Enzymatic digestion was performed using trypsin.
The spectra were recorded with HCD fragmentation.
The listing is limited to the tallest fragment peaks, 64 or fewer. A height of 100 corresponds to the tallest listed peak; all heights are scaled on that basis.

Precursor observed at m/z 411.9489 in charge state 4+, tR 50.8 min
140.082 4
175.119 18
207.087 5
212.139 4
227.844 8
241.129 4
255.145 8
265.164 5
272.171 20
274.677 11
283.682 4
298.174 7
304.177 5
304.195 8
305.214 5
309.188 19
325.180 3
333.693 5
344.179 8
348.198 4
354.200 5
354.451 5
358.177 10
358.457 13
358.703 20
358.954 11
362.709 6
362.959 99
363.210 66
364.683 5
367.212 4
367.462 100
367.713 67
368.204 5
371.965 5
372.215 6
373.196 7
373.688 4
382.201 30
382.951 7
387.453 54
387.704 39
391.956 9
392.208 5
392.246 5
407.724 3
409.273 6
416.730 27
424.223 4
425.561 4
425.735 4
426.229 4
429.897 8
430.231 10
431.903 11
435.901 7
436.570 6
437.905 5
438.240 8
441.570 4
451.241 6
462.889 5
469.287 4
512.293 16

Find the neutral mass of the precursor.
Evaluating 4 × (m/z − 1.00728) gives 1643.766 Da.

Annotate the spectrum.
175.119: y1; 272.171: y2; 265.164: y4²⁺; 333.693: y5²⁺; 392.246: b1; 274.677: b2²⁺; 358.177: b3²⁺; 255.145: y2-NH3; 512.293: y4-NH3; 325.180: y5-NH3²⁺; 368.204: y6-H3PO4²⁺; 416.730: y7-H3PO4²⁺; 309.188: b3-H3PO4²⁺; 387.453: prec-H3PO4⁴⁺; 305.214: cleaved tag; 387.704: prec-H3PO4⁴⁺+i

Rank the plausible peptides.
[TMTpro]-SRS[Phospho]PS[Phospho]HTRPR
Match confidence: 0.95

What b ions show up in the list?
b1, b2 and b3.

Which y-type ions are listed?
y1, y2, y4 and y5.

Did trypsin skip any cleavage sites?
Yes: after R2 (1 in all).

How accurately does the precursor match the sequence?
The calculated value is m/z 411.9478, and the resulting error is +2.8 ppm.